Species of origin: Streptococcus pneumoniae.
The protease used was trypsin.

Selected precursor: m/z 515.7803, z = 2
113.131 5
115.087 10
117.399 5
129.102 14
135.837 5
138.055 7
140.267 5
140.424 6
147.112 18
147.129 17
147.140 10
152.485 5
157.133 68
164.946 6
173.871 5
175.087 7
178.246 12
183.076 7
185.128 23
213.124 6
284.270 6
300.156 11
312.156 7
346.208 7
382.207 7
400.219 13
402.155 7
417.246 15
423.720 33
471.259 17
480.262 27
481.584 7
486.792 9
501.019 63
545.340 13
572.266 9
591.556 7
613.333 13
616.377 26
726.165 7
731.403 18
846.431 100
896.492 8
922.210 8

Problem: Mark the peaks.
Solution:
y(8)	846.43
a(2)	157.13
y(8)++	423.72
y(9)++	480.26
y(6)	616.38
b(2)	185.13
y(7)	731.40
y(1)	147.11
y(9)-H2O++	471.26
y(4)	417.25
y(1)-H2O	129.10
y(4)-NH3	400.22
y(5)	545.34
b(3)	300.16
y(3)	346.21

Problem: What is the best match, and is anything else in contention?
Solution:
#1 ALDDAKAAQK, almost certain

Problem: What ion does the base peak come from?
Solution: m/z 846.431 is labelled y(8), which refers to the last 8 residues (DDAKAAQK), charge 1+.

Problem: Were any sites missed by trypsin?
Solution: Yes, 1; the enzyme did not cut after K6.